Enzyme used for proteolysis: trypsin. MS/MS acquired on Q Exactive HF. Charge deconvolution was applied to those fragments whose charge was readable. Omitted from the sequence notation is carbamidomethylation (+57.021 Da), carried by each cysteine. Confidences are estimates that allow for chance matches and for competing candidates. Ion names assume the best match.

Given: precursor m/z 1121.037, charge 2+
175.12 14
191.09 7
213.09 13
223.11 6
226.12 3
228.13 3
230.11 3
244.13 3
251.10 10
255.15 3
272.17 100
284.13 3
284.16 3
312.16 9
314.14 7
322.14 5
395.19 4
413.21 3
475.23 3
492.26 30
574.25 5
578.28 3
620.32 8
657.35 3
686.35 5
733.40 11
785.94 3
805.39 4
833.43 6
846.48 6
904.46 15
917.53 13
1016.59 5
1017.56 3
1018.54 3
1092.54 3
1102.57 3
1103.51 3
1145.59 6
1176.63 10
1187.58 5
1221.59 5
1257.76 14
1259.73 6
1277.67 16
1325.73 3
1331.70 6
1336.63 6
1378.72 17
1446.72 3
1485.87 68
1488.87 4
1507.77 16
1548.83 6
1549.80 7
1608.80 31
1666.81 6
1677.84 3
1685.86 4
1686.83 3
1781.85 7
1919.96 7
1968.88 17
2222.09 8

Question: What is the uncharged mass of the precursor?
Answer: It is 2240.059 Da, since (m/z − 1.00728) × 2 gives that value.

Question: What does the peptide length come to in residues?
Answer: 20 residues.

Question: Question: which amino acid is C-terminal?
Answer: Arginine, i.e. R.

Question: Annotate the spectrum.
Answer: 1608.80: y14, 492.26: y4, 1378.72: y12, 1507.77: y13, 1277.67: y11, 175.12: y1, 917.53: y8, 733.40: y6, 1176.63: y10, 251.10: b2, 312.16: PDV internal, 620.32: y5, 1919.96: y17, 223.11: a2, 846.48: y7, 1016.59: y9, 322.14: b3, 284.13: APD internal, 475.23: y4-NH3, 413.21: PDVT internal

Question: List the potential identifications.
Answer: SYAPDVTETTCVAILQPGYR (prob. 0.90)

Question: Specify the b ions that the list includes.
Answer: b2 and b3.